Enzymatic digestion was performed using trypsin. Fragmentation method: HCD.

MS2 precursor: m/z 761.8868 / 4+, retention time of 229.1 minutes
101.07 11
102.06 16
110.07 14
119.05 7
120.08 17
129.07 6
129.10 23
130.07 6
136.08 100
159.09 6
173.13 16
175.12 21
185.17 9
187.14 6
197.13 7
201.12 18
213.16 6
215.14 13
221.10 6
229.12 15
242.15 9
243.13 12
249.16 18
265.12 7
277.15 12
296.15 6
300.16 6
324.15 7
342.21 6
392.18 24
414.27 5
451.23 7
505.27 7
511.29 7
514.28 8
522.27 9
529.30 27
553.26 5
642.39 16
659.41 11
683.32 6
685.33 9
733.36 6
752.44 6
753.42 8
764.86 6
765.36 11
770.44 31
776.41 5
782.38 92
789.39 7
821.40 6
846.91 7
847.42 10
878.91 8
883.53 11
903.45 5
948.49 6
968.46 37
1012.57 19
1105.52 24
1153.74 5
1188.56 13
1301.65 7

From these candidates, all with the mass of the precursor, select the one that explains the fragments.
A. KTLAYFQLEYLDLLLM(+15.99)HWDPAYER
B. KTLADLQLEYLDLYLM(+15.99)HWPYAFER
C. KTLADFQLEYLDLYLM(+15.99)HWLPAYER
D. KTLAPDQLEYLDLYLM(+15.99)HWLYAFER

(B)
Matched ions (b and y): 2 for A, 18 for B, 3 for C and 5 for D.

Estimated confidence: 99%
Assignments:
  136.08 imm Y
  782.38 y6
  968.46 y7
  770.44 b7
  529.30 b5
  1105.52 y8
  392.18 int(YLD)
  175.12 y1
  1012.57 b9
  249.16 int(YL-CO)
  201.12 int(DL-CO)
  120.08 imm F
  642.39 b6
  102.06 imm E
  229.12 int(DL)
  110.07 imm H
  1188.56 y9-CH4SO
  215.14 int(TL)
  243.13 int(LE)
  277.15 int(YL)
  883.53 b8
  101.07 imm Q
  765.36 y6-NH3
  847.42 y13-CH4SO²⁺ M+1
  522.27 y4
  685.33 y5
  242.15 int(LQ)
  878.91 y13²⁺
  753.42 b7-NH3
  846.91 y13-CH4SO²⁺
  451.23 y3
  197.13 int(TL-H2O)
  1301.65 y10-CH4SO
  324.15 int(HW)
  505.27 int(YLDL)
  511.29 b5-H2O
  764.86 y11²⁺
  683.32 y10²⁺
  821.40 y12²⁺
  300.16 int(LAD)
  159.09 imm W
  296.15 int(HW-CO)
  187.14 int(TL-CO)
  752.44 b7-H2O
  342.21 int(LDL)
  553.26 y8²⁺
  414.27 b4